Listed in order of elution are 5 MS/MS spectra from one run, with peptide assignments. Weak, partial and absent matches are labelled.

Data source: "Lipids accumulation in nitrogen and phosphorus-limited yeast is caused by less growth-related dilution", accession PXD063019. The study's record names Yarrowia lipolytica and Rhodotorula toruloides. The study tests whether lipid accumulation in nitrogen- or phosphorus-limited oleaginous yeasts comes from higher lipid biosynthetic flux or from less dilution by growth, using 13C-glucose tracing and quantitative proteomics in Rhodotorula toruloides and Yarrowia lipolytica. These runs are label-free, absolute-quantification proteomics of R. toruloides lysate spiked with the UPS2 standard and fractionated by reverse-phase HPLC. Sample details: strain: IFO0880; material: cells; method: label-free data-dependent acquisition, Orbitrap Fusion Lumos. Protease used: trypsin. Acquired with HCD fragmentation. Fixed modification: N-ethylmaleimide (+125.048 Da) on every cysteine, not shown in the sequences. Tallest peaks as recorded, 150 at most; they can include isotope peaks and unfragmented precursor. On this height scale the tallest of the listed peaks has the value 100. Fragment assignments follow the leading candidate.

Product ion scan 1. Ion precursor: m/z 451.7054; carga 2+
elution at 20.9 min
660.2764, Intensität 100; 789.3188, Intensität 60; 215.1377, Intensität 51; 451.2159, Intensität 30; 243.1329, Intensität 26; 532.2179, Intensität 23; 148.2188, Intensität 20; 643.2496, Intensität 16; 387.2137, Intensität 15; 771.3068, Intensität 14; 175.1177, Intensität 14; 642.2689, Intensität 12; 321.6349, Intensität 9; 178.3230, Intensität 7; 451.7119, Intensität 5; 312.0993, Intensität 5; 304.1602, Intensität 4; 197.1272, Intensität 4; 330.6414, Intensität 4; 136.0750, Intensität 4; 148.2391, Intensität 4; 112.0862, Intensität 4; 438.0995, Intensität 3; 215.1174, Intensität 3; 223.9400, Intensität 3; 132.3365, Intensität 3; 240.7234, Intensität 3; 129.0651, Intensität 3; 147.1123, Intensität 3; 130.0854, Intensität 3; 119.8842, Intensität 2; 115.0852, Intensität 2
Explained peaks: no assignments
Likeliest peptide: no reliable match

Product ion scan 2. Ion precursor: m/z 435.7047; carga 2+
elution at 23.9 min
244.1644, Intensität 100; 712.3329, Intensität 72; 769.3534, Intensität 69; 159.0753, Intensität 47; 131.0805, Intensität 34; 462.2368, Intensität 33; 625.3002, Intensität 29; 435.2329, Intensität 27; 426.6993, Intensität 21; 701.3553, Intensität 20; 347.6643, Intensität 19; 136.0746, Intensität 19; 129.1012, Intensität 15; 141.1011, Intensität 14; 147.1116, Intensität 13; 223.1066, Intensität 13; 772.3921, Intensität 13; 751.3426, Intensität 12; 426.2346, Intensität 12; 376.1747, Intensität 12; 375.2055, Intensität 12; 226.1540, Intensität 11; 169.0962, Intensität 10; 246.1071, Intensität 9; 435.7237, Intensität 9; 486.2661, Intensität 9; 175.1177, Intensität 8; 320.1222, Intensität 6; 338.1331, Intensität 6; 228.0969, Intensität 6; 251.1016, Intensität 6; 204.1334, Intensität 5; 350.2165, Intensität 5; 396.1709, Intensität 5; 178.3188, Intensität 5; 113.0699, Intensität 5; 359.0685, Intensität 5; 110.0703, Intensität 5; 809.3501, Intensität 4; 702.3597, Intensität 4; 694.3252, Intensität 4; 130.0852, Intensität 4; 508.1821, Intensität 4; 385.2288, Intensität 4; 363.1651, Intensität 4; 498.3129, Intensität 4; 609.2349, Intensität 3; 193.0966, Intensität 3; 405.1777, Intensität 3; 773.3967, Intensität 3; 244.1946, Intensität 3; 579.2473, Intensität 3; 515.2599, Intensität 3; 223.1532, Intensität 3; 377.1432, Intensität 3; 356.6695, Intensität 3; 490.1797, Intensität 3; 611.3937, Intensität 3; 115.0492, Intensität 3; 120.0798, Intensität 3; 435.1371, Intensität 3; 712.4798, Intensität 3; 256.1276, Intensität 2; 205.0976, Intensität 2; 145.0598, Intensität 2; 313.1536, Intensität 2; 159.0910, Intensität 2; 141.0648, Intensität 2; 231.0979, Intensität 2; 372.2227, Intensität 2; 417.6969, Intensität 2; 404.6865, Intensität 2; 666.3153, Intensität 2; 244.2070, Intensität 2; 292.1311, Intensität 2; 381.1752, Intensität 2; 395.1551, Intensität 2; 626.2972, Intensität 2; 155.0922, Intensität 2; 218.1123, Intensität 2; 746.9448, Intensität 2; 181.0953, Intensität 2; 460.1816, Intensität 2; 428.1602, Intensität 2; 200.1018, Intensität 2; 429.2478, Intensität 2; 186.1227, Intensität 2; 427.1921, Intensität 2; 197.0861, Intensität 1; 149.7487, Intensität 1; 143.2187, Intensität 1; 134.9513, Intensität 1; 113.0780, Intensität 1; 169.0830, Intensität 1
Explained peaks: 147.1116 y1 | 244.1644 y2 | 375.2055 y3 | 462.2368 y4 | 625.3002 y5 | 313.1536 y5++ | 712.3329 y6 | 356.6695 y6++ | 769.3534 y7 | 159.0753 b2 | 246.1071 b3 | 129.1012 y1-H2O | 130.0852 y1-NH3 | 226.1540 y2-H2O | 223.1066 y4-NH3++ | 694.3252 y6-H2O | 347.6643 y6-H2O++ | 751.3426 y7-H2O | 376.1747 y7-H2O++ | 141.0648 b2-H2O | 228.0969 b3-H2O | 609.2349 b6-H2O | 131.0805 a2 | 218.1123 a3 | 426.6993 p-H2O++ | 427.1921 p-NH3++ | 145.0598 internal-GS | 251.1016 internal-SY | 320.1222 internal-SYS-H2O | 338.1331 internal-SYS | 395.1551 internal-GSYS | 136.0746 imm Y
Likeliest peptide: TGSYSMPK (98%)
Intensity explained: 69%
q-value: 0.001

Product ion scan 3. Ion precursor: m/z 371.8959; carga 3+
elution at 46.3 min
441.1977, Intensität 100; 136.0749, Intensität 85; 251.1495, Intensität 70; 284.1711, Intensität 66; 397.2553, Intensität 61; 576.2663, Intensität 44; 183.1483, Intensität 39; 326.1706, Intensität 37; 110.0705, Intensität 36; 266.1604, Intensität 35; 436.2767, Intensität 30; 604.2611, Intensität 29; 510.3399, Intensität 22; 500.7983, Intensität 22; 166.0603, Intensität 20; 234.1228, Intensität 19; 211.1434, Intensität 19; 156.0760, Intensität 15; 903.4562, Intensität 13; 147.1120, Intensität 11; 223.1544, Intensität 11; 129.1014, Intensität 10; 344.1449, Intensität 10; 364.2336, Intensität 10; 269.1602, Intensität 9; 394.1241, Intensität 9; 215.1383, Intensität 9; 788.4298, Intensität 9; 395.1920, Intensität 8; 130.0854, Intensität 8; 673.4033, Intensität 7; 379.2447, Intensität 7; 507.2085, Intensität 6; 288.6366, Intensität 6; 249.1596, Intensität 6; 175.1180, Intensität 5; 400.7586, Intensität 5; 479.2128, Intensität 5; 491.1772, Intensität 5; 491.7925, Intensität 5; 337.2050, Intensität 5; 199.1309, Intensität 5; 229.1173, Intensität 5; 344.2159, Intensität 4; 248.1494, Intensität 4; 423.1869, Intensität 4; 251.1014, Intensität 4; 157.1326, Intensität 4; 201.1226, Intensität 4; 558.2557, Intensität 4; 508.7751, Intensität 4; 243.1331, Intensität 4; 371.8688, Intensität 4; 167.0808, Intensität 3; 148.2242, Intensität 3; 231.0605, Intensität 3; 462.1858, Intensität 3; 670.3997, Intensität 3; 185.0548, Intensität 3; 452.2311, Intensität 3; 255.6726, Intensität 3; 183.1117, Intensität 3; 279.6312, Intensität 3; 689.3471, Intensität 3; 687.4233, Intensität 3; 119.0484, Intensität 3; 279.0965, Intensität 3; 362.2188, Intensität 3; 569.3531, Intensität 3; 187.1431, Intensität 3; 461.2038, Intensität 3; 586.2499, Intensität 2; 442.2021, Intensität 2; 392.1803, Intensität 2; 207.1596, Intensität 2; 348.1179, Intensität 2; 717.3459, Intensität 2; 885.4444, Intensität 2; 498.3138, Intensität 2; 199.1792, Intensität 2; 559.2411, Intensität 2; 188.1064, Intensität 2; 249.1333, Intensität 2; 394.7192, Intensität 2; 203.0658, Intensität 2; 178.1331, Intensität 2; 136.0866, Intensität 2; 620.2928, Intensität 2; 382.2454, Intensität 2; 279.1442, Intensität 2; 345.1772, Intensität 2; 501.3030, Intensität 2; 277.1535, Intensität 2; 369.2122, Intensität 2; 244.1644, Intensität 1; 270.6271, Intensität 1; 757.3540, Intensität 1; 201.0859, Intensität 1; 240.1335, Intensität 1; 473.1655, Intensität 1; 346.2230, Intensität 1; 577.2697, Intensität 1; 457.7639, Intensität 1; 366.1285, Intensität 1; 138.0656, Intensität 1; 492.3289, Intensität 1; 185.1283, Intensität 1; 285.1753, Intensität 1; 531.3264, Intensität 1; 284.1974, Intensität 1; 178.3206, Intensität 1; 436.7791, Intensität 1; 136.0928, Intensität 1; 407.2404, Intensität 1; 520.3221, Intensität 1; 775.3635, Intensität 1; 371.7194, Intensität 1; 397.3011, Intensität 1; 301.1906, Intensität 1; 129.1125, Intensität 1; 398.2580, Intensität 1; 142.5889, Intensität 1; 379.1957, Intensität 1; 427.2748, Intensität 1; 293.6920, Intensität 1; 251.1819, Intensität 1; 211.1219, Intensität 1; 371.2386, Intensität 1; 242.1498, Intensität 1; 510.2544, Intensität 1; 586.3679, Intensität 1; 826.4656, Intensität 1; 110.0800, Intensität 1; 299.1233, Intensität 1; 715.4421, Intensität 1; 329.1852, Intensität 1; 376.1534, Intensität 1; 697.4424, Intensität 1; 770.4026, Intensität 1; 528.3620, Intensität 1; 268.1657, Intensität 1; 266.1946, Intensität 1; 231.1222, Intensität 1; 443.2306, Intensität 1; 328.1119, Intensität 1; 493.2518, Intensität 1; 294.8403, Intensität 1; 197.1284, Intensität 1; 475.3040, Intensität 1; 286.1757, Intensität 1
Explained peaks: 175.1180 y1 | 293.6920 y5++ | 687.4233 y6 | 344.2159 y6++ | 400.7586 y7++ | 436.2767 y8++ | 500.7983 y9++ | 243.1331 b2 | 427.2748 y3-NH3 | 498.3138 y4-NH3 | 569.3531 y5-NH3 | 670.3997 y6-NH3 | 491.7925 y9-H2O++ | 215.1383 a2 | 129.1125 imm R | 436.7791 y8++ isotope | 501.3030 y9++ isotope
Likeliest peptide: LEALTAALRR (80%)

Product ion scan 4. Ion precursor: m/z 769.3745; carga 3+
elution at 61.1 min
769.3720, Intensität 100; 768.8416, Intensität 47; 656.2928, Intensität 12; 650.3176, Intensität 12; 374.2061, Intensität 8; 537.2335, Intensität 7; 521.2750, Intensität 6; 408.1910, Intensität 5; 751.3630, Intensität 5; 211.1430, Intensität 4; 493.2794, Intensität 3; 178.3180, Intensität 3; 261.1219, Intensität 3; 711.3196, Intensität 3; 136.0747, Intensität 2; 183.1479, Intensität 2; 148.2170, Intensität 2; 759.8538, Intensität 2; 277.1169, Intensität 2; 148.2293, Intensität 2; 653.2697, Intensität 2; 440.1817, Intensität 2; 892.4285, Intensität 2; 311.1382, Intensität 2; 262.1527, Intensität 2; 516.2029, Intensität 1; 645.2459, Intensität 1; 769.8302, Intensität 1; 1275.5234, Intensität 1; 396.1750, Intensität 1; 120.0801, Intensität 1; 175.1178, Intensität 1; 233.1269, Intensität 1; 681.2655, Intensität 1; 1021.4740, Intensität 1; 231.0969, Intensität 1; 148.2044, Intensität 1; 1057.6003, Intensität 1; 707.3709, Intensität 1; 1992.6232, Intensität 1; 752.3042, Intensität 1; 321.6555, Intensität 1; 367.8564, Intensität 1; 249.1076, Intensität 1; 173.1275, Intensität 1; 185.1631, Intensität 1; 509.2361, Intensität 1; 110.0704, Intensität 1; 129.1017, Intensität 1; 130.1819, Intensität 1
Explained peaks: no assignments
Likeliest peptide: none found

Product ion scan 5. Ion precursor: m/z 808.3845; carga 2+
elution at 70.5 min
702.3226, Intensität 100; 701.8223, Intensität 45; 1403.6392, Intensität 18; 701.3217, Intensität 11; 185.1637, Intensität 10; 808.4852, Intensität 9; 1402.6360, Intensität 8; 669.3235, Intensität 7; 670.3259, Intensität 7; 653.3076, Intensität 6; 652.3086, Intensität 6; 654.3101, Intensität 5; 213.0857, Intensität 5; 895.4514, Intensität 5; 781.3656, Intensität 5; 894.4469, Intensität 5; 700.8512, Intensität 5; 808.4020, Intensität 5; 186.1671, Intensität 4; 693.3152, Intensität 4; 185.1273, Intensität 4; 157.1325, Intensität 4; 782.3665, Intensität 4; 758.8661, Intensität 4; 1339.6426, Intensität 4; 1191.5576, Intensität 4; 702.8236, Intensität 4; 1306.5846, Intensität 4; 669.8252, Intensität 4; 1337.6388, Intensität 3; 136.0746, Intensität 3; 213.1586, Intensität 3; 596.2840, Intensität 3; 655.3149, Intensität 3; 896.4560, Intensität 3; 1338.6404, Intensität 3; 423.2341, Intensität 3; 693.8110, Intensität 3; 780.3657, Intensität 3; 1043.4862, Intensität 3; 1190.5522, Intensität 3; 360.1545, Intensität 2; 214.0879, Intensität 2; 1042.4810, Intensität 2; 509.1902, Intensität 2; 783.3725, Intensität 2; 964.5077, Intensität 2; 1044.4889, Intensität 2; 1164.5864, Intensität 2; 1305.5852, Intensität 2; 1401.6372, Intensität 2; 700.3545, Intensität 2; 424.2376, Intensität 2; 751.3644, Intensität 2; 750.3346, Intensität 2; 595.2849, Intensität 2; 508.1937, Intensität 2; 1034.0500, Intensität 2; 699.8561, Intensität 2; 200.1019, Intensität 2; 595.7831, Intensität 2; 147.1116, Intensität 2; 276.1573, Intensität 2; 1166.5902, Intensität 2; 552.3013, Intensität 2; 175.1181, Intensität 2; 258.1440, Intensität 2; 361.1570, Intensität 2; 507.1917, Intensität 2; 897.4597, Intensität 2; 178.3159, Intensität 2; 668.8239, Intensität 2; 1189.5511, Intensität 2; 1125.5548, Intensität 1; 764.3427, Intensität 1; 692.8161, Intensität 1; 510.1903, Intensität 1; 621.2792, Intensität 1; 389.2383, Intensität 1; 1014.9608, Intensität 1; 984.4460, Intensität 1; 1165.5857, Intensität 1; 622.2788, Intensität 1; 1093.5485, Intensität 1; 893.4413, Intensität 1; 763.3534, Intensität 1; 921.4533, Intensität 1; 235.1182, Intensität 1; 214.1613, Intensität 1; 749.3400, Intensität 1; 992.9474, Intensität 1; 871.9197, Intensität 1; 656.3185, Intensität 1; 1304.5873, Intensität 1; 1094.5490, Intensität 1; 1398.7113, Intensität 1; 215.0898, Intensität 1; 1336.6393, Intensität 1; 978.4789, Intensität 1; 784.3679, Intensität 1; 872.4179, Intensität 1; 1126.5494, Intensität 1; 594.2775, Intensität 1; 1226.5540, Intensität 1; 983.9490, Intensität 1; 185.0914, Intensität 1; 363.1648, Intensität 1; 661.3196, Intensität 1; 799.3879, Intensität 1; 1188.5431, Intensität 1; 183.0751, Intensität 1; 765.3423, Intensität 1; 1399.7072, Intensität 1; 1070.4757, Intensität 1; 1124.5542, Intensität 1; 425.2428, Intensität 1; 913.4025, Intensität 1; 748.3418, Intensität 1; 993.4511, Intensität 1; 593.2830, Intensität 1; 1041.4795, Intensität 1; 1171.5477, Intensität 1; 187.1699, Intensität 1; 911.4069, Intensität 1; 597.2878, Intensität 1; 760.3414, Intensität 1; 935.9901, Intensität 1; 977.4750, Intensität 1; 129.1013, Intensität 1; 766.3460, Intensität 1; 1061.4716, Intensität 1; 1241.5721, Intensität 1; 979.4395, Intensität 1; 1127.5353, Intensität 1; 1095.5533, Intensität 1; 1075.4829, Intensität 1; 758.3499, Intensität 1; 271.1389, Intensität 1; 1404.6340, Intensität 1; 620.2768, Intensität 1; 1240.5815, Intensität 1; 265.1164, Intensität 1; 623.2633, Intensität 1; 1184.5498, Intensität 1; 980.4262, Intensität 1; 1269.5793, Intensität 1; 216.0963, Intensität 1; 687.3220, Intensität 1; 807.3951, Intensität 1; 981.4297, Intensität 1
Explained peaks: no assignments
Likeliest peptide: no reliable match